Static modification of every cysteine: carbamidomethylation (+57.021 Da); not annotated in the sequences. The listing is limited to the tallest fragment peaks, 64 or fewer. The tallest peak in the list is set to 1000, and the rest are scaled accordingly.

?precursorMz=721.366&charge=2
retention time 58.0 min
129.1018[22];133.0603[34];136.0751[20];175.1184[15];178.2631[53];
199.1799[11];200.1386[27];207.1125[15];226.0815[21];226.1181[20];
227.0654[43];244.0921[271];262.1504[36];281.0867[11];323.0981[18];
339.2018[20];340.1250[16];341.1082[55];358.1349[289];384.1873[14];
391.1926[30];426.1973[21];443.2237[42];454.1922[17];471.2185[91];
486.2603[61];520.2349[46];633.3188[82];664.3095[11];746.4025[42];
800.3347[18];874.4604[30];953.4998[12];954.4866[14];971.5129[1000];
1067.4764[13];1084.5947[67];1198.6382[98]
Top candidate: DQNLPQILEESR (very strong)
PTMs: none; Cleavages seen: 10 of 11; Neutral mass: 1440.717 Da
Interpreted peaks:
129.1018[22] <n/a>;133.0603[34] <n/a>;136.0751[20] <n/a>;175.1184[15] <y1>;178.2631[53] <n/a>;
199.1799[11] <n/a>;200.1386[27] <n/a>;207.1125[15] <n/a>;226.0815[21] <b2-H2O>;226.1181[20] <internal-PQ>;
227.0654[43] <b2-NH3>;244.0921[271] <b2>;262.1504[36] <y2>;281.0867[11] <n/a>;323.0981[18] <n/a>;
339.2018[20] <internal-LPQ>;340.1250[16] <b3-H2O>;341.1082[55] <b3-NH3>;358.1349[289] <b3>;384.1873[14] <n/a>;
391.1926[30] <y3>;426.1973[21] <n/a>;443.2237[42] <a4>;454.1922[17] <b4-NH3>;471.2185[91] <b4>;
486.2603[61] <y8²⁺>;520.2349[46] <y4>;633.3188[82] <y5>;664.3095[11] <n/a>;746.4025[42] <y6>;
800.3347[18] <n/a>;874.4604[30] <y7>;953.4998[12] <y8-H2O>;954.4866[14] <y8-NH3>;971.5129[1000] <y8>;
1067.4764[13] <n/a>;1084.5947[67] <y9>;1198.6382[98] <y10>

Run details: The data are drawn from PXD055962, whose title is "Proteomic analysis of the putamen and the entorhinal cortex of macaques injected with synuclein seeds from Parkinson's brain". Baboons were injected in the striatum with small or large alpha-synuclein proteopathic seeds purified from Parkinson's disease brains to study prion-like spreading in primates. Proteomics of the putamen (local) and entorhinal cortex (distant) was performed to assess temporal and spatial responses to seed injection. The digest was prepared with trypsin. Instrument and fragmentation method: Orbitrap Fusion Lumos, HCD.